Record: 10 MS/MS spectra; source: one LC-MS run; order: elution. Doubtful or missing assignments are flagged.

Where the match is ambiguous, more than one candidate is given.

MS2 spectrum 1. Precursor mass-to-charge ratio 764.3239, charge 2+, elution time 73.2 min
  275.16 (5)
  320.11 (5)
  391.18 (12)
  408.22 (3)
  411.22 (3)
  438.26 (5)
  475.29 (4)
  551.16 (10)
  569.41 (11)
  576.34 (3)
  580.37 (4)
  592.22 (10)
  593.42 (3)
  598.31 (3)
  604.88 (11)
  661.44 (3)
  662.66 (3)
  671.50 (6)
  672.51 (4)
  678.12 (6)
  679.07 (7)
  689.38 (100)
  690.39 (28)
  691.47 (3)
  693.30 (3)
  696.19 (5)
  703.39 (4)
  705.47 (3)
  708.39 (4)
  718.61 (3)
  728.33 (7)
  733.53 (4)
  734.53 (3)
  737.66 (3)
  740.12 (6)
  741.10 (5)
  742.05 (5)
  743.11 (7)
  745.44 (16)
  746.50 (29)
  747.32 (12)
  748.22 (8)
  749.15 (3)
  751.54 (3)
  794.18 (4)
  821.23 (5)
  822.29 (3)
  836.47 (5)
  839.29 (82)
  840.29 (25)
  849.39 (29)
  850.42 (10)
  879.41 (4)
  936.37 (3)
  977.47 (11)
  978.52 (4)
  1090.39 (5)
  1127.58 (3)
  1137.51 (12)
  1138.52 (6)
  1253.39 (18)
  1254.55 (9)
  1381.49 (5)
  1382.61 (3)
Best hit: (+27.99)-GSFAC(+57.02)QC(+57.02)PPGYQK
Confidence: probable
Chemical formula: C65H94N18O21S2
Theoretical neutral mass: 1526.6282 Da
Error: +3.3 ppm
Matched intensity: 67%
Stretches of unproven order: G1-F3, P9-G10
Fragment matches: 275.16 y_2, 320.11 b_3, 391.18 b_4, 438.26 y_3, 551.16 b_5, 569.41 y_9++, 592.22 y_5, 604.88 y_10++, 689.38 y_6, 690.39 y_6 isotope, 821.23 b_7-H2O, 839.29 b_7, 840.29 b_7 isotope, 849.39 y_7, 850.42 y_7 isotope, 936.37 b_8, 977.47 y_8, 978.52 y_8 isotope, 1090.39 b_10, 1137.51 y_9, 1138.52 y_9 isotope, 1253.39 b_11, 1254.55 b_11 isotope, 1381.49 b_12, 1382.61 b_12 isotope

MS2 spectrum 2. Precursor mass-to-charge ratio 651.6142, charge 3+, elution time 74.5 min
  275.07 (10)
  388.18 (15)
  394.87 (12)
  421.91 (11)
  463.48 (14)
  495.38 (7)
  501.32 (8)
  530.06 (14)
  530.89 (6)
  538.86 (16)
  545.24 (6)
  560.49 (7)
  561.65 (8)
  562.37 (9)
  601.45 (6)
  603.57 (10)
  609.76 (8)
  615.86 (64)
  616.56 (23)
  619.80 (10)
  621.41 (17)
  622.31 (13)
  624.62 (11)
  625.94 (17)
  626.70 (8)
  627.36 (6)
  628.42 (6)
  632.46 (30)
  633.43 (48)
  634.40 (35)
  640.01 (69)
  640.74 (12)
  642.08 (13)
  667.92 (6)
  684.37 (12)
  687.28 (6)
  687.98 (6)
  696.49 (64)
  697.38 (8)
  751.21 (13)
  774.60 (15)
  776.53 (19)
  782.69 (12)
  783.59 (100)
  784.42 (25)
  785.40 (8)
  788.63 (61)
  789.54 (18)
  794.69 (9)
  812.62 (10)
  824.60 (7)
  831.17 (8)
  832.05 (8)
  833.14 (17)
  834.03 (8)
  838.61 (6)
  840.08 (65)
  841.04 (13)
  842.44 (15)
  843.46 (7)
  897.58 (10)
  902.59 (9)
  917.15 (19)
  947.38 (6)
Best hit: C(+57.02)NLC(+71.04)GEESFGTGSDHLR
Confidence: probable
Chemical formula: C78H121N25O30S2
Theoretical neutral mass: 1951.8153 Da
Error: +2.8 ppm
Matched intensity: 33%
Stretches of unproven order: C1-N2, G10-T11, S13-R17
Fragment matches: 275.07 b_2, 388.18 b_3, 421.91 y_8++, 495.38 y_9++, 538.86 y_10++, 545.24 b_4-NH3, 560.49 y_15+++, 562.37 b_4, 603.57 y_11++, 627.36 y_5, 667.92 y_12++, 684.37 y_6, 687.28 y_13-H2O++, 696.49 y_13++, 783.59 y_14++, 840.08 y_15++, 842.44 y_8, 843.46 y_8 isotope, 947.38 b_8-NH3

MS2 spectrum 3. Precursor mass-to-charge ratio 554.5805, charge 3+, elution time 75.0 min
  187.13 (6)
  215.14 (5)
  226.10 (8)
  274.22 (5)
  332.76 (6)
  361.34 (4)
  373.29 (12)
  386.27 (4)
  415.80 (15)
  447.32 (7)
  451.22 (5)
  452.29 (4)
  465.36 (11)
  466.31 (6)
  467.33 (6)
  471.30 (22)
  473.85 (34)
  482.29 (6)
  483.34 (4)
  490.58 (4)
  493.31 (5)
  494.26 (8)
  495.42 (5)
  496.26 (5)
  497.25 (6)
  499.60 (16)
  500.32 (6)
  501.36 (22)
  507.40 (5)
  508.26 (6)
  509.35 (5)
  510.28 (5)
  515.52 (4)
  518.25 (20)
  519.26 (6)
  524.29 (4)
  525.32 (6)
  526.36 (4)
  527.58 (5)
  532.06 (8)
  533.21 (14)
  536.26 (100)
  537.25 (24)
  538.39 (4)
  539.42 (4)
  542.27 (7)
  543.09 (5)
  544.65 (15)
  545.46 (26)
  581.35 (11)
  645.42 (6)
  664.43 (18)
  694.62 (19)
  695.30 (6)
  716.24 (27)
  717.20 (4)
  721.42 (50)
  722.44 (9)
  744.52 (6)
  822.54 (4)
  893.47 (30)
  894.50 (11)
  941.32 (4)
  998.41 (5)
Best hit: unknown

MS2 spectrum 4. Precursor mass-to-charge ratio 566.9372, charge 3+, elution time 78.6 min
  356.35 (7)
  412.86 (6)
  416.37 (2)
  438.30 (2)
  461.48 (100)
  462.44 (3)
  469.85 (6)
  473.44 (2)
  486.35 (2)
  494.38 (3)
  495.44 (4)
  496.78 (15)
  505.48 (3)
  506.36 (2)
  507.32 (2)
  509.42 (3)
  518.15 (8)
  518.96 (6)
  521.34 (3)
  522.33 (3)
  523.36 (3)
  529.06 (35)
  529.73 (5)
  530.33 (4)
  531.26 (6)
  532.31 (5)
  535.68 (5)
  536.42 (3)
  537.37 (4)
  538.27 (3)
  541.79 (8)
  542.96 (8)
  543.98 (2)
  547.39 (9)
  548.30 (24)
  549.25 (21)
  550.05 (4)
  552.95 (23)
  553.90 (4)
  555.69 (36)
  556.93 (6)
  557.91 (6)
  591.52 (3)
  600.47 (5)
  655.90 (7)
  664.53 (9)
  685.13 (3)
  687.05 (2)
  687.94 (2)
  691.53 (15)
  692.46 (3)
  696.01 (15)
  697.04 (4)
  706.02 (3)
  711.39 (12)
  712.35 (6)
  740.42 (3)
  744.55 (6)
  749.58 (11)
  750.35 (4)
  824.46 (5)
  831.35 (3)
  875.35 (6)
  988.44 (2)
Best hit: NPC(+57.02)QDPYILTPE(-18.01)NR
Confidence: unlikely
Fragment matches: 664.53 y_11++, 711.39 y_6, 824.46 y_7, 875.35 b_7, 988.44 b_8

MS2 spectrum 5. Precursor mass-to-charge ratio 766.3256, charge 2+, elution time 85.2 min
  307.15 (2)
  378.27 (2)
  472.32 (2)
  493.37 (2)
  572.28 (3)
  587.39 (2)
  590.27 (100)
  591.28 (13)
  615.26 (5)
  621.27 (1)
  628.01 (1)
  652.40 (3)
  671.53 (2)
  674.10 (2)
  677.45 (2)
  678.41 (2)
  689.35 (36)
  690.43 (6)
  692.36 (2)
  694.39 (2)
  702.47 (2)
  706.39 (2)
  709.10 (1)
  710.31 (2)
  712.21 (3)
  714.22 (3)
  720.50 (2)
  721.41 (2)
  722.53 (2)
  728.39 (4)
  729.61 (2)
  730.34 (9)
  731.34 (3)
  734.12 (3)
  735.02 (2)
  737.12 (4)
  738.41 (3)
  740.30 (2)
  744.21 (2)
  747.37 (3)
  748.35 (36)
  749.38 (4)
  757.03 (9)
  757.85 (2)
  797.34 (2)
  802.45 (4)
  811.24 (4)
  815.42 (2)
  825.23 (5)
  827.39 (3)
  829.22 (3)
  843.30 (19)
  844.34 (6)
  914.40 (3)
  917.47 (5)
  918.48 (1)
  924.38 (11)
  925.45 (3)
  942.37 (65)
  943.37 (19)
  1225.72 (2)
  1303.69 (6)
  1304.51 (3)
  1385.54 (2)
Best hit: DID(-18.01)EC(+57.02)DIVPDAC(+57.02)K
Confidence: possible
Alternatives: DIDE(-18.01)C(+57.02)DIVPDAC(+57.02)K, unlikely
Fragment matches, taking the likeliest candidate: 307.15 y_2, 378.27 y_3, 572.28 y_5-H2O, 590.27 y_5, 591.28 y_5 isotope, 615.26 b_5, 652.40 y_11++, 689.35 y_6, 690.43 y_6 isotope, 712.21 b_6-H2O, 730.34 b_6, 731.34 b_6 isotope, 757.03 prec-H2O++, 802.45 y_7, 815.42 a_7, 843.30 b_7, 844.34 b_7 isotope, 914.40 a_8, 917.47 y_8, 918.48 y_8 isotope, 924.38 b_8-H2O, 925.45 b_8-H2O isotope, 942.37 b_8, 943.37 b_8 isotope, 1303.69 y_11, 1304.51 y_11 isotope, 1385.54 b_12

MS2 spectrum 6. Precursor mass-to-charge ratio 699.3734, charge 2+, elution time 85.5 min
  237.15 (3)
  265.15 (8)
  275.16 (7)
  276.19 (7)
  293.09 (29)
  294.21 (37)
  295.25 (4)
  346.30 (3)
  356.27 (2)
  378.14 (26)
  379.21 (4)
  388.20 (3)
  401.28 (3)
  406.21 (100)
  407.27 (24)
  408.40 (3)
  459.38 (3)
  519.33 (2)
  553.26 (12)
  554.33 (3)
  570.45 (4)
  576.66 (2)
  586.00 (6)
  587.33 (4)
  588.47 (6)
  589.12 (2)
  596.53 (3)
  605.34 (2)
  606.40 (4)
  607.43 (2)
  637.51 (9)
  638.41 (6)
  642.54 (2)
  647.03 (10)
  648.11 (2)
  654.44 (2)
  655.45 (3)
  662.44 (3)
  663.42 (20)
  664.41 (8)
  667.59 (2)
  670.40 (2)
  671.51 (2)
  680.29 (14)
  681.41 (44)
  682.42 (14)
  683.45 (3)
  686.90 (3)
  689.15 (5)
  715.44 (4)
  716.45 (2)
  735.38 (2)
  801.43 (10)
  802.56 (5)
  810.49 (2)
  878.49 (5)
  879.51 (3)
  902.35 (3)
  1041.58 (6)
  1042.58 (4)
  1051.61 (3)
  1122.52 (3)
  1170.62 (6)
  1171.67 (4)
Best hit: LIEYYQQLAQK picked at isotope +1
Confidence: probable
Chemical formula: C65H101N15O19
Theoretical neutral mass: 1395.7398 Da
Matched intensity: 23%
Stretches of unproven order: Q10-K11
Fragment matches: 275.16 y_2, 294.21 y_5++, 346.30 y_3, 356.27 b_3, 459.38 y_4, 519.33 b_4, 570.45 y_5-NH3, 587.33 y_5, 682.42 b_5, 683.45 b_5 isotope, 715.44 y_6, 716.45 y_6 isotope, 810.49 b_6, 878.49 y_7, 879.51 y_7 isotope, 1041.58 y_8, 1042.58 y_8 isotope, 1051.61 b_8, 1122.52 b_9, 1170.62 y_9, 1171.67 y_9 isotope

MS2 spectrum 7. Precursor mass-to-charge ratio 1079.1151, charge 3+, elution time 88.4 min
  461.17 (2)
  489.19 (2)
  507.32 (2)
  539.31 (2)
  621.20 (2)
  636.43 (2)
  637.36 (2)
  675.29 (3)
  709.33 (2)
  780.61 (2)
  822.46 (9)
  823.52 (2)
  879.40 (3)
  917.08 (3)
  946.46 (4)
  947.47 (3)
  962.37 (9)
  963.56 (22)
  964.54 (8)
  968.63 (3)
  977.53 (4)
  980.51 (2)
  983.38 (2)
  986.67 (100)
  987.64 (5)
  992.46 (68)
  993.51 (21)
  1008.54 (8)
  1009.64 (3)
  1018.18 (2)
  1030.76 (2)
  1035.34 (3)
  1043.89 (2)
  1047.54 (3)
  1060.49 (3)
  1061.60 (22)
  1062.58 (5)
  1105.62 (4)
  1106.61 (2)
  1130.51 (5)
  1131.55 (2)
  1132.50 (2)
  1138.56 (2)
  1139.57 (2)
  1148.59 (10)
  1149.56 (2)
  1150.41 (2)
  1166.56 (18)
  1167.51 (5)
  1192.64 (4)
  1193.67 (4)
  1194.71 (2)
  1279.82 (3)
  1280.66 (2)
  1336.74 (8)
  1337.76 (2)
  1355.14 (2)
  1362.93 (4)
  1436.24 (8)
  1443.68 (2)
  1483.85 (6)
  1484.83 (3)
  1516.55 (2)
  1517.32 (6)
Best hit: DPQVSPMHC(+57.02)LDEEGDDSDGASGDSGSGLGDAR picked at isotope +2
Confidence: possible
Fragment matches: 675.29 y_7, 977.53 y_21++, 1060.49 y_12-H2O, 1061.60 y_12-NH3, 1062.58 y_12-NH3 isotope, 1148.59 b_10-NH3

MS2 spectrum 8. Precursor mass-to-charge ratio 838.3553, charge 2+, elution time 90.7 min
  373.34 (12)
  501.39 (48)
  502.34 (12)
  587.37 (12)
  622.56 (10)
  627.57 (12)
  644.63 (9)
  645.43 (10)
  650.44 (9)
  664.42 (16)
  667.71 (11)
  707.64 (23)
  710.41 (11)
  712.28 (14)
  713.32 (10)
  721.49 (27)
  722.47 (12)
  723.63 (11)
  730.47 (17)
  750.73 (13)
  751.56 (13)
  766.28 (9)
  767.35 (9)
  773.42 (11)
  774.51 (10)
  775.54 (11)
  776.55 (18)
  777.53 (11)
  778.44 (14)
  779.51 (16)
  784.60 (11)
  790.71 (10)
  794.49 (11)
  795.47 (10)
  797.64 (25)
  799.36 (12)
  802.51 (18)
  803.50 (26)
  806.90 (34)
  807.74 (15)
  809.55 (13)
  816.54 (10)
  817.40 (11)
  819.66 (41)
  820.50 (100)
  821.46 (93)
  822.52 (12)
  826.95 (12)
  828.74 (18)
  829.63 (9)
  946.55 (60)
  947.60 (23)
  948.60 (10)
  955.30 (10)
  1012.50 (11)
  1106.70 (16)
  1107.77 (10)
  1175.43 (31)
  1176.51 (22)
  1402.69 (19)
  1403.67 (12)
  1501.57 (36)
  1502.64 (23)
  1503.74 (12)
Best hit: (+27.99)-FSC(+57.02)M(+15.99)C(+57.02)PQGYQVVR
Confidence: probable
Chemical formula: C70H106N20O22S3
Theoretical neutral mass: 1674.6953 Da
Error: +0.5 ppm
Matched intensity: 38%
Stretches of unproven order: F1-S2, P6-Q7
Fragment matches: 373.34 y_3, 501.39 y_4, 502.34 y_4 isotope, 627.57 y_10++, 664.42 y_5, 707.64 y_11++, 712.28 b_5-H2O, 721.49 y_6, 722.47 y_6 isotope, 799.36 a_6, 946.55 y_8, 947.60 y_8 isotope, 955.30 b_7, 1012.50 b_8, 1106.70 y_9, 1107.77 y_9 isotope, 1175.43 b_9, 1176.51 b_9 isotope, 1402.69 b_11, 1403.67 b_11 isotope, 1501.57 b_12, 1502.64 b_12 isotope

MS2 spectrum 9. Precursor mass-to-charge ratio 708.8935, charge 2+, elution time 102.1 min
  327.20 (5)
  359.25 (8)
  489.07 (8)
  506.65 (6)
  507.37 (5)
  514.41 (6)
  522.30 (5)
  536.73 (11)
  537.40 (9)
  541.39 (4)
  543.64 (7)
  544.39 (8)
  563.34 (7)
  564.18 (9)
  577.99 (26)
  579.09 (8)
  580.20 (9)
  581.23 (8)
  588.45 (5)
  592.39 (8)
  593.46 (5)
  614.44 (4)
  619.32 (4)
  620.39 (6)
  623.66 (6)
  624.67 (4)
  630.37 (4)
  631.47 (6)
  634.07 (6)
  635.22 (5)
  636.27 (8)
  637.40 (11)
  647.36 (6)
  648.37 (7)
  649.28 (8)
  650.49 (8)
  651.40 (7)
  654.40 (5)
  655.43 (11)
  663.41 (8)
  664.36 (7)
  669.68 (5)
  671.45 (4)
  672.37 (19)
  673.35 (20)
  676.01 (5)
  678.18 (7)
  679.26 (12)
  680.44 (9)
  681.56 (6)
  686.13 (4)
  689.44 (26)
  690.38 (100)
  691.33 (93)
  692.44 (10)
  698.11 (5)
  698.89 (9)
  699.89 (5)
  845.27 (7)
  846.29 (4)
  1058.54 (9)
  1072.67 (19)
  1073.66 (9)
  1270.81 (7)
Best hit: (+27.99)-QTSPVSAM(+15.99)LVLVK
Confidence: possible
Fragment matches: 327.20 b_3-H2O, 359.25 y_3, 536.73 y_10++, 541.39 b_5, 1058.54 b_10, 1072.67 y_10, 1073.66 y_10 isotope, 1270.81 b_12

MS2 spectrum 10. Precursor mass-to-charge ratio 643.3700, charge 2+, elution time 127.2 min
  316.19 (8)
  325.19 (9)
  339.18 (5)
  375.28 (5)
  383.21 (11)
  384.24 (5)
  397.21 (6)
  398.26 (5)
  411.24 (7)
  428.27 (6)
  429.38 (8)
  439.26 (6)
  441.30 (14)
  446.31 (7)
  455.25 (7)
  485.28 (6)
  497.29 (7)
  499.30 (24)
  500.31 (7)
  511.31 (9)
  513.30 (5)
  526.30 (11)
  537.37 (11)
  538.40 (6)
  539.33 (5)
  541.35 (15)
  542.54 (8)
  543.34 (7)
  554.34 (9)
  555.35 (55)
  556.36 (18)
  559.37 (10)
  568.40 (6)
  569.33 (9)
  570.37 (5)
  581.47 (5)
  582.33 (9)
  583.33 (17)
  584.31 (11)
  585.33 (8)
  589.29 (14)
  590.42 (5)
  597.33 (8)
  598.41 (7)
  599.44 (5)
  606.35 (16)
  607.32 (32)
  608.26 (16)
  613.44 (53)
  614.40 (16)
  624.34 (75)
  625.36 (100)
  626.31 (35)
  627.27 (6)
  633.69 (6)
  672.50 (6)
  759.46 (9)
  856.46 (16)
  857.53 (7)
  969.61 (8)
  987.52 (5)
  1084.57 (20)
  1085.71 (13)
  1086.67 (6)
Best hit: M(+15.99)ARAAPLLAALTA
Confidence: possible
Fragment matches: 499.30 b_5-H2O, 541.35 y_6-H2O, 559.37 y_6, 597.33 b_6-NH3, 672.50 y_7

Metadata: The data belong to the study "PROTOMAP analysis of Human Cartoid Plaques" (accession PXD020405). Sample organism: Homo sapiens. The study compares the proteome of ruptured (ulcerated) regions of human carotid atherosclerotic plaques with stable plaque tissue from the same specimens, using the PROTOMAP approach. Conditions of this sample: material: carotid atherosclerotic plaque tissue; clinical group: carotid atherosclerosis; method: SDS-PAGE in-gel tryptic digest, label-free LC-MS/MS; fraction: gel band 9. Digestion was done with trypsin. Note that fragmentation was by CID. Fragment masses are of low resolution, good to about 0.5 m/z.